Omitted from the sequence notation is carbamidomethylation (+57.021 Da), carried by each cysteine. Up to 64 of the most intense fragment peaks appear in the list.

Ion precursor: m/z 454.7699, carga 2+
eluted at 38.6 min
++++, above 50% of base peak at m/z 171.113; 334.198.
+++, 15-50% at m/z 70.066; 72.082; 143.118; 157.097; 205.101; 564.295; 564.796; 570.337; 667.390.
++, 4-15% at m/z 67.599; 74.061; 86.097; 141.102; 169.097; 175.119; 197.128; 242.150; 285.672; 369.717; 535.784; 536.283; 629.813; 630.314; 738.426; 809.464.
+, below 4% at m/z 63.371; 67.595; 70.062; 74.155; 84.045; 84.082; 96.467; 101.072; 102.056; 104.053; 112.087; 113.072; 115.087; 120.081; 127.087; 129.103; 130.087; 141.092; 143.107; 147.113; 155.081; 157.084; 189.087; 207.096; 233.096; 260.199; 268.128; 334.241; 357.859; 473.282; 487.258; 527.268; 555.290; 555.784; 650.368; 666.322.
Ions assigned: 175.119 -> y_1 +R, 473.282 -> y_4 +ANL, 570.337 -> y_5 +P, 285.672 -> y_5(2+), 667.390 -> y_6 +P, 334.198 -> y_6(2+), 738.426 -> y_7 +A, 369.717 -> y_7(2+), 809.464 -> y_8 +A, 171.113 -> b_2 +VA, 242.150 -> b_3 +A, 650.368 -> y_6-NH3, 143.118 -> a_2, 141.102 -> internal AP-CO, 169.097 -> internal AP, 70.066 -> P immonium, 72.082 -> V immonium, 86.097 -> L/I immonium, 112.087 -> R-NH3 immonium
Candidate sequences: {"VAAPPANLR": "99%"}
PTMs: none
Calculated monoisotopic mass: 907.5240 Da
Share of listed intensity explained: 62%
Bond coverage: 6 of 8
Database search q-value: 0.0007
Protein: 60S ribosomal protein L7a (WBGene00273419, A0A454XY42)
Taxon: Pristionchus pacificus

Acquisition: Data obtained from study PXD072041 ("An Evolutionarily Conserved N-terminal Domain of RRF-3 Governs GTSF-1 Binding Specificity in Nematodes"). The study covers Caenorhabditis briggsae and Pristionchus pacificus. Sample details: material: whole animals (gravid adults); genotype: wild type; treatment: IgG control (rabbit IgG); time: adult; extract: immunoprecipitation. Digestion: trypsin. Instrument = Q Exactive Plus; fragmentation = HCD.